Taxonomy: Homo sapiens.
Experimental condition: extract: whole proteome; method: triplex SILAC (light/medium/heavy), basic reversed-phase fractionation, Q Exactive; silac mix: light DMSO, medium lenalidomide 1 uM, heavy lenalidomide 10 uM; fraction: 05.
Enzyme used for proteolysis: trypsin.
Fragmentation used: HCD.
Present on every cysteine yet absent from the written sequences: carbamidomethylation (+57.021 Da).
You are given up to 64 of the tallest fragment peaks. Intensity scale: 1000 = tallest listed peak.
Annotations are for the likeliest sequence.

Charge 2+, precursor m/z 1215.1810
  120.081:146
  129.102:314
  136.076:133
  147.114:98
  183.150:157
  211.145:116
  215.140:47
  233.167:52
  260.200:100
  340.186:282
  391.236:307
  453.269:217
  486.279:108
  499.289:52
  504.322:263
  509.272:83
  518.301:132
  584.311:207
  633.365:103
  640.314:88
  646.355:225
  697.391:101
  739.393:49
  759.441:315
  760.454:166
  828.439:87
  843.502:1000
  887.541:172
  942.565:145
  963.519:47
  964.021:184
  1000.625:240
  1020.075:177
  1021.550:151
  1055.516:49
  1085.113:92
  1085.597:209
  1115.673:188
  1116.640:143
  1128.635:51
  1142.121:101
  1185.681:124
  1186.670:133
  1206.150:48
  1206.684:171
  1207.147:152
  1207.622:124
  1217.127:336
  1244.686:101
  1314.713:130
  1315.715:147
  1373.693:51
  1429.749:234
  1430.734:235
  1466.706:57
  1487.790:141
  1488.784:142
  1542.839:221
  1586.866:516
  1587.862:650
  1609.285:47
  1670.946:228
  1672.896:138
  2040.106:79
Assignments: 843.502 y7 | 1587.862 b13 M+1 | 1586.866 b13 | 759.441 b6 | 129.102 y1-H2O | 391.236 y3 | 340.186 int. PLE | 504.322 y4 | 1000.625 b8 | 1429.749 y12 | 1670.946 y14 | 646.355 b5 | 1542.839 y13 | 453.269 int. PLEI | 1085.597 b18(2+) | 584.311 int. PLEIM | 1020.075 b17(2+) | 887.541 b7 | 1206.684 precursor-NH3(2+) | 183.150 int. PL-CO | 1315.715 y11 M+1 | 120.081 imm F | 942.565 y8 | 1488.784 b12 M+1 | 1487.790 b12 | 518.301 b4 | 1314.713 y11 | 1185.681 y10 | 211.145 int. PL | 633.365 y5 | 1142.121 b19(2+) | 1244.686 b10 | 260.200 y2 | 147.114 y1 | 1085.113 y18(2+) | 233.167 a2 | 499.289 int. LKEQ | 1128.635 y9 | 1206.150 precursor-H2O(2+) | 963.519 b16(2+)
Best match: FLKEQIKLDEGWVPLEIMIK (confident)
PTMs: none | Formula: C115H185N25O30S | Precursor mass error: +1.4 ppm | Matched intensity: 74% | Protein: Lupus La protein (SSB, P05455) | Residues: 35-54 | Species: Homo sapiens | Neutral mass: 2428.347 Da